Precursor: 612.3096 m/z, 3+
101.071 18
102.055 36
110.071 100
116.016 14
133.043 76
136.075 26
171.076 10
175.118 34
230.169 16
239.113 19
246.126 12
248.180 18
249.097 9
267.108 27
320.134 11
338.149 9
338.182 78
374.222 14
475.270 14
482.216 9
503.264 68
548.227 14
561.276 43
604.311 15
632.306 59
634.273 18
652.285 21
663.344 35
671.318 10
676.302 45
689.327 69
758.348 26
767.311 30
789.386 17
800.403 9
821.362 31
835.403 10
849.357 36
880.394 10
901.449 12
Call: HEAIQAQGVTHPIDYR (confidence 98%)
Molecular formula: C80H123N25O25
Explained intensity: 47%
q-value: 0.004
Species: Nematostella vectensis
Observed mass: 1833.907 Da
Residues the ladder does not order: H1-E2, I4-G8, P12-D14
Matched peaks: 110.07 [immonium H] | 338.18 [y_2] | 632.31 [b_6-H2O] | 561.28 [b_5-H2O] | 102.06 [immonium E] | 663.34 [y_5] | 175.12 [y_1] | 267.11 [b_2] | 136.08 [immonium Y] | 239.11 [a_2] | 101.07 [immonium Q] | 901.45 [y_7] | 320.13 [b_3-H2O] | 835.40 [b_8] | 800.40 [y_6] | 338.15 [b_3] | 249.10 [b_2-H2O]

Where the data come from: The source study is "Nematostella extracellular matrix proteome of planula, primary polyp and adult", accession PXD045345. Sample from Nematostella vectensis. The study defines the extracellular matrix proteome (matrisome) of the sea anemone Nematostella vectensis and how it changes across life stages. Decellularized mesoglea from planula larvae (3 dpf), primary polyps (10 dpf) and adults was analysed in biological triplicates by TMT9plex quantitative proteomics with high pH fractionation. Experimental condition: material: decellularized mesoglea (extracellular matrix). The peptides come from proteins digested with trypsin. For these measurements the instrument was Q Exactive.